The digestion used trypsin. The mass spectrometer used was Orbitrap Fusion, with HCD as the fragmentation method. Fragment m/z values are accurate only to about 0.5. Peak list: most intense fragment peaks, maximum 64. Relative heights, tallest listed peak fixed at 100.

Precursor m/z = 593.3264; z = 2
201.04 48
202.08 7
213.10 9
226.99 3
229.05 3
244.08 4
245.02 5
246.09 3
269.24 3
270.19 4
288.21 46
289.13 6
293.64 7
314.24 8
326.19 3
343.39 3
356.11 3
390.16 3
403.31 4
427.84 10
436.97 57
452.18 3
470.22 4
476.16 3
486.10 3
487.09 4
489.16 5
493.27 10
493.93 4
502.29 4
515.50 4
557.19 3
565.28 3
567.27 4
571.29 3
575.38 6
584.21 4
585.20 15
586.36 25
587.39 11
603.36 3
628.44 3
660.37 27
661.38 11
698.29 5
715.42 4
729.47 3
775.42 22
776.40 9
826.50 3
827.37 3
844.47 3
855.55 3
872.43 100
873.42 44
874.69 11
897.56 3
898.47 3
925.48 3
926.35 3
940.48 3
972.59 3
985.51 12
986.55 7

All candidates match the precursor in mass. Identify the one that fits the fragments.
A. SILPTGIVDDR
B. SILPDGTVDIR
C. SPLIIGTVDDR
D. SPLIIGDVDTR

Choice B, SILPDGTVDIR. Matched b and y ions: 7 for A, 13 for B, 1 for C and 1 for D.

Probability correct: 99%
Peak annotations: 288.21 is y2 | 403.31 is y3 | 502.29 is y4 | 603.36 is y5 | 660.37 is y6 | 775.42 is y7 | 872.43 is y8 | 436.97 is y8²⁺ | 985.51 is y9 | 493.27 is y9²⁺ | 201.04 is b2 | 314.24 is b3 | 898.47 is b9 | 270.19 is y2-H2O | 586.36 is y5-NH3 | 427.84 is y8-H2O²⁺ | 565.28 is b6-H2O | 587.39 is y5-NH3 M+1 | 661.38 is y6 M+1 | 776.40 is y7 M+1 | 873.42 is y8 M+1 | 986.55 is y9 M+1